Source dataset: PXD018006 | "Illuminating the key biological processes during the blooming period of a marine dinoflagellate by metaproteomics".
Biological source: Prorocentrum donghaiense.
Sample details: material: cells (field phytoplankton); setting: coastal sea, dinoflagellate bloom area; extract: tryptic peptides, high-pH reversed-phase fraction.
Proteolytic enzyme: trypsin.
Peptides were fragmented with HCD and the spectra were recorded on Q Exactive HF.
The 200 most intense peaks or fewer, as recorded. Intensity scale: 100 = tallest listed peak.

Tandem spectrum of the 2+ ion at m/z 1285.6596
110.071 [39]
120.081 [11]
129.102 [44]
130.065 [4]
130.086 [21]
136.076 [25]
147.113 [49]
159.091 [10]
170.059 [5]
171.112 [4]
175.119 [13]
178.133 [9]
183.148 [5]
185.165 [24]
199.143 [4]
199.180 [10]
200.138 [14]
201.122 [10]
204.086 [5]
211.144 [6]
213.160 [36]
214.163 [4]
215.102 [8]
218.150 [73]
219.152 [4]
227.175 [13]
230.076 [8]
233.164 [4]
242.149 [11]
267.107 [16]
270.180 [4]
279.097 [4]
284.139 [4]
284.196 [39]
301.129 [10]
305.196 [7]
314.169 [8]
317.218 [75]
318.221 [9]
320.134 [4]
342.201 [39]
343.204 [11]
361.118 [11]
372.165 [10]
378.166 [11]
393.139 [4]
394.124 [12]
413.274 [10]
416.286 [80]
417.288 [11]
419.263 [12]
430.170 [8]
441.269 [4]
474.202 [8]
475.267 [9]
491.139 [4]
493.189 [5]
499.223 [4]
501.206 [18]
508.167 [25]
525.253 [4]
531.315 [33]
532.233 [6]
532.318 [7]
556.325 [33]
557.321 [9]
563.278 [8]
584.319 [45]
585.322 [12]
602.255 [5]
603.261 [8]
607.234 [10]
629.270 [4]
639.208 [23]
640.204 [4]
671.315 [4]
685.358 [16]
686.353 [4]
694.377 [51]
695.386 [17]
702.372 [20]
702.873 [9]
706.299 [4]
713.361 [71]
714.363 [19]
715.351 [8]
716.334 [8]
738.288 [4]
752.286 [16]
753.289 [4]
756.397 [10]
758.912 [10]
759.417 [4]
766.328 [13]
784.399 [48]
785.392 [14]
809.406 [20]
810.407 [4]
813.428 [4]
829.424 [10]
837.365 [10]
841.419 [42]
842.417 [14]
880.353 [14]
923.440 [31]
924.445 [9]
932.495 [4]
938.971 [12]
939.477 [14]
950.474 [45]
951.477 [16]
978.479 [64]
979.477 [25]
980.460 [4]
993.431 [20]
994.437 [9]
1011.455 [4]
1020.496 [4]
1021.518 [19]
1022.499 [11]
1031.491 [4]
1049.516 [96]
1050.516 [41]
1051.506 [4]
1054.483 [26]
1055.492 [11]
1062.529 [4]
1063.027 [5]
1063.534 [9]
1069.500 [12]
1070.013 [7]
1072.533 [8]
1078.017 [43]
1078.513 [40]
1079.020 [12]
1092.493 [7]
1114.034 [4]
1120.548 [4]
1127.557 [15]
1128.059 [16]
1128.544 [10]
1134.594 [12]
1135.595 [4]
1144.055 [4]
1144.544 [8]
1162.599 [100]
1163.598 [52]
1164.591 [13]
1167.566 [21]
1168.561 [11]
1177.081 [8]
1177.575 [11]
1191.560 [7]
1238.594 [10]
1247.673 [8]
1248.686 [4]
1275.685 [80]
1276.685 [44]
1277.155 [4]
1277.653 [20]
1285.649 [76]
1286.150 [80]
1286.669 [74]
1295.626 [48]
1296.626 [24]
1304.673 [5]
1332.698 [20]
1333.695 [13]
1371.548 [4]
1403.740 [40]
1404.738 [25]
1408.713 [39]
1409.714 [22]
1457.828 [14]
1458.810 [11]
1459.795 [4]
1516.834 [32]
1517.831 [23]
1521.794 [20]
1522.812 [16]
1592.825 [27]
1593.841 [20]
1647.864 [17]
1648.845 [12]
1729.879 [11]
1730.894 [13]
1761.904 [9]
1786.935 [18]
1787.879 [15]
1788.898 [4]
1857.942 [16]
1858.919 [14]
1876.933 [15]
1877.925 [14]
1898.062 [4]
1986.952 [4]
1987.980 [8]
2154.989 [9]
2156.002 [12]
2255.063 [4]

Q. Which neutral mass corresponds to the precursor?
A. The value is 2569.305 Da, the product of (m/z − 1.00728) and 2.

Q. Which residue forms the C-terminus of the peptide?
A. Lysine, K.

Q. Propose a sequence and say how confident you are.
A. LVAYHEAGHAILGALMNDYDVVAK [0.99]

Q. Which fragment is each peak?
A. 110.07: H immonium | 129.10: y1-H2O | 130.09: y1-NH3 | 136.08: Y immonium | 147.11: y1 | 171.11: int VA | 185.17: a2 | 199.14: int VV | 199.18: int IL-CO | 200.14: y2-H2O | 201.12: y2-NH3 | 213.16: b2 | 214.16: b2 iso1 | 215.10: int DV | 218.15: y2 | 219.15: y2 iso1 | 227.18: int IL | 230.08: int ND | 242.15: int LGA | 267.11: int HE | 270.18: int VVA | 279.10: int DY | 284.20: b3 | 301.13: int YH | 314.17: int DVV | 317.22: y3 | 318.22: y3 iso1 | 361.12: int MND | 372.17: int AYH | 378.17: int YDV | 393.14: int NDY | 394.12: int DYD | 416.29: y4 | 417.29: y4 iso1 | 430.17: int YHE | 474.20: int LMND | 493.19: int DYDV | 501.21: int AYHE | 508.17: int NDYD | 531.32: y5 | 532.32: y5 iso1 | 556.33: a5 | 584.32: b5 | 585.32: b5 iso1 | 694.38: y6 | 695.39: y6 iso1 | 702.37: b14^2 | 702.87: b14^2 iso1 | 713.36: b6 | 714.36: b6 iso1 | 758.91: b15^2 | 759.42: b15^2 iso1 | 784.40: b7 | 809.41: y7 | 810.41: y7 iso1 | 813.43: a8 | 841.42: b8 | 842.42: b8 iso1 | 923.44: y8 | 924.45: y8 iso1 | 938.97: b18^2 | 939.48: b18^2 iso1 | 978.48: b9 | 979.48: b9 iso1 | 1020.50: b19^2 | 1021.52: a10 | 1031.49: b10-H2O | 1049.52: b10 | 1050.52: b10 iso1 | 1054.48: y9 | 1055.49: y9 iso1 | 1062.53: y20^2 | 1063.03: y20^2 iso1 | 1063.53: y20^2 iso2 | 1069.50: b20-NH3^2 | 1078.02: b20^2 | 1078.51: b20^2 iso1 | 1079.02: b20^2 iso2 | 1127.56: b21^2 | 1128.06: b21^2 iso1 | 1144.06: y21^2 | 1162.60: b11 | 1163.60: b11 iso1 | 1167.57: y10 | 1168.56: y10 iso1 | 1177.08: b22^2 | 1177.58: b22^2 iso1 | 1238.59: y11 | 1275.69: b12 | 1276.69: b12 iso1 | 1277.16: precursor-NH3^2 | 1285.65: precursor^2 | 1286.15: precursor^2 iso1 | 1295.63: y12 | 1296.63: y12 iso1 | 1332.70: b13 | 1333.70: b13 iso1 | 1403.74: b14 | 1404.74: b14 iso1 | 1408.71: y13 | 1409.71: y13 iso1 | 1516.83: b15 | 1517.83: b15 iso1 | 1521.79: y14 | 1592.83: y15 | 1593.84: y15 iso1 | 1647.86: b16 | 1729.88: y16 | 1730.89: y16 iso1 | 1761.90: b17 | 1857.94: y18 | 1858.92: b18-H2O | 1876.93: b18 | 1877.93: b18 iso1

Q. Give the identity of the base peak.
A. The peak at m/z 1162.599 is the ion b11, which here means the first 11 residues (LVAYHEAGHAI), charge 1+.

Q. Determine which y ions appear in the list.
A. y1, y2, y3, y4, y5, y6, y7, y8, y9, y10, y11, y12, y13, y14, y15, y16, y18, y20 and y21.

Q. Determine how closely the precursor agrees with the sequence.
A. Using the theoretical m/z of 1285.6572, one obtains an error of +1.8 ppm.

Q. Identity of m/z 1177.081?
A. You are looking at b22^2 at m/z 1177.081, which corresponds to the first 22 residues (LVAYHEAGHAILGALMNDYDVV), charge 2+.